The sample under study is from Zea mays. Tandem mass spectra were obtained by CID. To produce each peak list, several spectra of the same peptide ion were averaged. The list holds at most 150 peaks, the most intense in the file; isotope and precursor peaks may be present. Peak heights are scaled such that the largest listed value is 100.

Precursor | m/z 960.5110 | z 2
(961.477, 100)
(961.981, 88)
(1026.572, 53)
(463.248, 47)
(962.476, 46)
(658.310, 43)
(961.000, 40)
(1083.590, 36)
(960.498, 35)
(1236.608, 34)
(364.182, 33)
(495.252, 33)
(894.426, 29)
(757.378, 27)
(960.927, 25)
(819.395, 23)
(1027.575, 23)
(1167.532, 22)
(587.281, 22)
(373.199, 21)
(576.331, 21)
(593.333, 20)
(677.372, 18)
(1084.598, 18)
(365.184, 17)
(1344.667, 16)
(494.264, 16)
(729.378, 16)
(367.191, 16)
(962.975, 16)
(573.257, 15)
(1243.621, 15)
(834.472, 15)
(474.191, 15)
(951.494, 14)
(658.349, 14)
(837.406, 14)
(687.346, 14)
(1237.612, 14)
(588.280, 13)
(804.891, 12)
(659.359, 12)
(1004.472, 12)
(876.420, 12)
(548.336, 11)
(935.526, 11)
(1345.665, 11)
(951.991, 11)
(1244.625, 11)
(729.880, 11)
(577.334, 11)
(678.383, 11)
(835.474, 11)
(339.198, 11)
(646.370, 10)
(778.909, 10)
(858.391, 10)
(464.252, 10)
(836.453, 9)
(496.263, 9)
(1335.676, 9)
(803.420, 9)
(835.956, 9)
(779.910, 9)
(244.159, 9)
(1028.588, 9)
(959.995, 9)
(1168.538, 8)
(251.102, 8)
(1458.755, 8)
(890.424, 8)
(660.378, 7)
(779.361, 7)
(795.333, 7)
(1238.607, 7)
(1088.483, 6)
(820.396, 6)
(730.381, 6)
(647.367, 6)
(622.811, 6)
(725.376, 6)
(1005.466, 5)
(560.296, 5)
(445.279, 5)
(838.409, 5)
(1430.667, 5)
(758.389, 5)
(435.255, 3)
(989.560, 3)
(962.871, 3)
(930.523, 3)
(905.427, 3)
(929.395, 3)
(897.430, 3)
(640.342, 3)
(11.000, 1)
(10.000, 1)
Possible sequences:
1. SYLVLTC[Carbamidomethyl]GPPSVTTSLPK - 99%
Mods: carbamidomethylation on C7
Elemental formula: C86H142N20O27S
Monoisotopic mass: 1919.0074 Da
Bond coverage: 9 of 17
Order not shown by the fragments: S1-Y2, P9-V12, T13-L16, P17-K18
Assignments:
- 244.159: y_2
- 251.102: b_2
- 364.182: b_3
- 365.184: b_3 M+1
- 435.255: a_4
- 463.248: b_4
- 464.252: b_4 M+1
- 548.336: a_5
- 576.331: b_5
- 577.334: b_5 M+1
- 646.370: y_6
- 647.367: y_6 M+1
- 677.372: b_6
- 678.383: b_6 M+1
- 729.378: y_14^2+
- 729.880: y_14^2+ M+1
- 730.381: y_14^2+ M+2
- 778.909: y_15^2+
- 819.395: b_7-18
- 820.396: b_7-18 M+1
- 837.406: b_7
- 838.409: b_7 M+1
- 876.420: b_8-18
- 894.426: b_8
- 951.494: prec-18^2+
- 951.991: prec-18^2+ M+1
- 960.498: prec^2+
- 961.000: prec^2+ M+1
- 1026.572: y_10
- 1027.575: y_10 M+1
- 1028.588: y_10 M+2
- 1083.590: y_11
- 1084.598: y_11 M+1
- 1243.621: y_12
- 1244.625: y_12 M+1
- 1344.667: y_13
- 1345.665: y_13 M+1